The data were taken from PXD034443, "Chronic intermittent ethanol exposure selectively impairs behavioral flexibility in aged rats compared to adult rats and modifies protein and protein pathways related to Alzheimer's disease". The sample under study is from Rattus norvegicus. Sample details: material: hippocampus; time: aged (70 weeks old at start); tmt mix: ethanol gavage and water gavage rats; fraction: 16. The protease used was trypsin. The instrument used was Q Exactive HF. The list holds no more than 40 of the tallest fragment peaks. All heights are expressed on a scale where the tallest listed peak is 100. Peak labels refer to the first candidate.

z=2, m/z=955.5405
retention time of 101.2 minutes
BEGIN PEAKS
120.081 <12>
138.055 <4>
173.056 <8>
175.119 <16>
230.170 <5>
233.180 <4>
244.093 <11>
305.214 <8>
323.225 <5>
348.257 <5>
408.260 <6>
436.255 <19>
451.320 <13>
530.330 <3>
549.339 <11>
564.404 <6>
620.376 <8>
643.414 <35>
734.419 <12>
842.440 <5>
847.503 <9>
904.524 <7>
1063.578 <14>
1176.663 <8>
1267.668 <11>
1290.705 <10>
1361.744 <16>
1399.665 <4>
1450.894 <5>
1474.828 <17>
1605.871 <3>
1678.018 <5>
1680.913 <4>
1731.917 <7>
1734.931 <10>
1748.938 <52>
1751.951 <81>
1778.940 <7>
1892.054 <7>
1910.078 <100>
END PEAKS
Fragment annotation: 175.12 is y(1), 530.33 is y(4), 643.41 is y(5), 1063.58 is y(9), 1176.66 is y(10), 1290.71 is y(11), 1361.74 is y(12), 1474.83 is y(13), 436.26 is b(1), 549.34 is b(2), 620.38 is b(3), 734.42 is b(4), 847.50 is b(5), 904.52 is b(6), 1267.67 is b(9), 408.26 is a(1), 1910.08 is precursor, 120.08 is imm. F, 305.21 is intact tag
Top hit: [TMTpro]-MLANLGFTDILLER (prob. 0.99)
Calculated monoisotopic mass: 1909.0668 Da
Protein match: Glutamate receptor 3 (Gria3, P19492)
Organism: Rattus norvegicus
Residues whose order the peaks leave open: F7-D9, L11-E13